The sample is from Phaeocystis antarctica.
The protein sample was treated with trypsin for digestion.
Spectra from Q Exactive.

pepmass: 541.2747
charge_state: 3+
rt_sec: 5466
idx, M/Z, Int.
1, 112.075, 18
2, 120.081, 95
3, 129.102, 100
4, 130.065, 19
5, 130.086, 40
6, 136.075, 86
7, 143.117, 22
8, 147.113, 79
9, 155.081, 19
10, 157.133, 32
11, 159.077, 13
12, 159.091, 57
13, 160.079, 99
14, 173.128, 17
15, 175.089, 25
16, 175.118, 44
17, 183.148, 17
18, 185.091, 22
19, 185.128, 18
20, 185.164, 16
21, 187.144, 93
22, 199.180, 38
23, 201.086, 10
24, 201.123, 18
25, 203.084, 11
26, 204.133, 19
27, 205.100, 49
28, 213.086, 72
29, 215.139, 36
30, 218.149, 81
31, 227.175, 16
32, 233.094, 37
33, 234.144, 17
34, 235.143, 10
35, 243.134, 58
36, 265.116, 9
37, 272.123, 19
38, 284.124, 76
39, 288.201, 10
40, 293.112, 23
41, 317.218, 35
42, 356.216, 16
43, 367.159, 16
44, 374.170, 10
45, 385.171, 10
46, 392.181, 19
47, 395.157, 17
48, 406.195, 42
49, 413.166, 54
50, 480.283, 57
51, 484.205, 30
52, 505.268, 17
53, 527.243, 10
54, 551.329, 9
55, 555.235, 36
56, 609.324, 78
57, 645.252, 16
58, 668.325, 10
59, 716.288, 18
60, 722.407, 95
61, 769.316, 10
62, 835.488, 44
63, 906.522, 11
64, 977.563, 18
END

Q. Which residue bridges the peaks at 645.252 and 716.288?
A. The peaks are 71.036 apart, matching alanine (A) with residue mass 71.037.

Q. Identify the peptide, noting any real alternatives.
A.
- MTPDAEAALLEYVAK	very high

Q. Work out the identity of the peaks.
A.
* 129.102 = y1-H2O
* 130.086 = y1-NH3
* 136.075 = imm(Y)
* 147.113 = y1
* 201.123 = y2-NH3
* 205.100 = a2
* 218.149 = y2
* 233.094 = b2
* 272.123 = internal AEA
* 284.124 = internal PDA
* 317.218 = y3
* 356.216 = internal LLE
* 374.170 = internal EYV-H2O
* 385.171 = internal TPDA
* 392.181 = internal EYV
* 406.195 = internal LEY
* 413.166 = internal PDAE
* 480.283 = y4
* 484.205 = internal PDAEA
* 555.235 = internal PDAEAA
* 609.324 = y5
* 645.252 = b6
* 716.288 = b7
* 722.407 = y6
* 769.316 = b8-H2O
* 835.488 = y7
* 906.522 = y8
* 977.563 = y9

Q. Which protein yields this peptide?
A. CbbX (cbbX, G9FI56), residues 218 to 232.